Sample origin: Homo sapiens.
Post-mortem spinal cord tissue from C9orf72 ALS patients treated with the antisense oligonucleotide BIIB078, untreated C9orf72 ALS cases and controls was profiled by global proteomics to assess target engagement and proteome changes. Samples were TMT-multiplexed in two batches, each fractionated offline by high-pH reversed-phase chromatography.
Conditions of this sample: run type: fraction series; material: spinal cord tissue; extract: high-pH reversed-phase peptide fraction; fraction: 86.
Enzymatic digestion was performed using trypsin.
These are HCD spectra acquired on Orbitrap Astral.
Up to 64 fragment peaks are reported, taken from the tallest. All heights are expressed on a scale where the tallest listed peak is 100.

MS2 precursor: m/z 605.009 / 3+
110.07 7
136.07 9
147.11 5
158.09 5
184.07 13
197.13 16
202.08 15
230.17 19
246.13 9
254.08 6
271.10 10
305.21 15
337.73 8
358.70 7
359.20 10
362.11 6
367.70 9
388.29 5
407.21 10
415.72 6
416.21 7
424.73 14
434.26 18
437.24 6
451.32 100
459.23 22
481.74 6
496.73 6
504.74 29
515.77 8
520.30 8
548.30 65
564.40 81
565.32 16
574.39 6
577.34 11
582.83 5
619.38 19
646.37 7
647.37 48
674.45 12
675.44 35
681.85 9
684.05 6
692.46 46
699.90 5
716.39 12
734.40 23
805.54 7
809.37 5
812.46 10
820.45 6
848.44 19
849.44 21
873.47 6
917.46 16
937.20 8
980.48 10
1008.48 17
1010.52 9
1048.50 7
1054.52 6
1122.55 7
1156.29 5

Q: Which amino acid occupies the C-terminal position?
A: Lysine [K].

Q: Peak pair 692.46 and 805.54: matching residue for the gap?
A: Here the gap is 113.08, a match for leucine or isoleucine (L/I) with its residue mass of 113.08.

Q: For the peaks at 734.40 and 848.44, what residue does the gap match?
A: The gap amounts to 114.04; the matching residue is asparagine (N) at residue mass 114.04.

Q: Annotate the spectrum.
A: 184.07: internal SN-H2O | 202.08: internal SN | 305.21: whole tag | 362.11: internal SNC(cam) | 434.26: b1 | 451.32: y1 | 520.30: a2 | 548.30: b2 | 564.40: y2 | 619.38: a3 | 647.37: b3 | 674.45: y3-H2O | 675.44: y3-NH3 | 692.46: y3 | 716.39: b4-H2O | 734.40: b4 | 805.54: y4 | 820.45: a5 | 848.44: b5

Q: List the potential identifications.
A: (tmtpro)-ENVSNC(cam)IQLK(tmtpro)
Posterior probability: 99%

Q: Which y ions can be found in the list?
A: y1, y2, y3 and y4.

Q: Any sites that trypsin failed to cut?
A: No site was missed.